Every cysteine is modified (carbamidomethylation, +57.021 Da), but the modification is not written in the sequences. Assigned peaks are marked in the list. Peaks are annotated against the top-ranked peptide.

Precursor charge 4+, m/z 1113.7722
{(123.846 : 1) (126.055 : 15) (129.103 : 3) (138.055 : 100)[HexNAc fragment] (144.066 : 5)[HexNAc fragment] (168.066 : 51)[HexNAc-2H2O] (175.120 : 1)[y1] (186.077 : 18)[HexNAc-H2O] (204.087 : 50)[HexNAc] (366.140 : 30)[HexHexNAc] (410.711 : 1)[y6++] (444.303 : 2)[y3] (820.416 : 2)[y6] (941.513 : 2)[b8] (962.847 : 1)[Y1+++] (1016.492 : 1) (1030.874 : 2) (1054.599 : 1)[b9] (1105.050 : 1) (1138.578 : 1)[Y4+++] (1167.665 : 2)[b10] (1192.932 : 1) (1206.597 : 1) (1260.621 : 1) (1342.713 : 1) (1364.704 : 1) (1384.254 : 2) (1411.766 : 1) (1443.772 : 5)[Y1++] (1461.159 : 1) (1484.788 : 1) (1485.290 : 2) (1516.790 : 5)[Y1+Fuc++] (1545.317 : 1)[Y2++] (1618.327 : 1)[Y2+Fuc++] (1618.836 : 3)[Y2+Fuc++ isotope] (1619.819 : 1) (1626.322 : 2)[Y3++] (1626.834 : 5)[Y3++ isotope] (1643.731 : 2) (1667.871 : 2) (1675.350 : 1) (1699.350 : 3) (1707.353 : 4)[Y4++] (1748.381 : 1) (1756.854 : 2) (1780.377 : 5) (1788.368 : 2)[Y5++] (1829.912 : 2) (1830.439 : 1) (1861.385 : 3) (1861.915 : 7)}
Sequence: KIESINQQLLPLGN(HexNAc4Hex5Fuc1)ISDNM(ox)DRIR
Reliability: very likely, 90%
Formula: C181H307N39O87S; Calculated monoisotopic mass: 4451.0518 Da; Mass error: +1.8 ppm; Bond coverage: 6 of 22; Protein match: Laminin subunit alpha-3 (LAMA3, Q16787); Observed mass: 4451.060 Da

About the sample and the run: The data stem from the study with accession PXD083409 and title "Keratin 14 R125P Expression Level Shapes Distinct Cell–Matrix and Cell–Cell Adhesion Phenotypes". Biological source: Homo sapiens. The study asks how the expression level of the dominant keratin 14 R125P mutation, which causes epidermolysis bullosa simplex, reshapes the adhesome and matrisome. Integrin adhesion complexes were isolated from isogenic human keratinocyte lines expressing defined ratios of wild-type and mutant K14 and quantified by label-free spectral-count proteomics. The sample: material: integrin adhesion complexes from keratinocytes; time: 72 h culture; extract: DTBP-crosslinked integrin adhesion complex isolation, in-gel trypsin digestion. The digest was prepared with trypsin. Spectrometer: Q Exactive HF.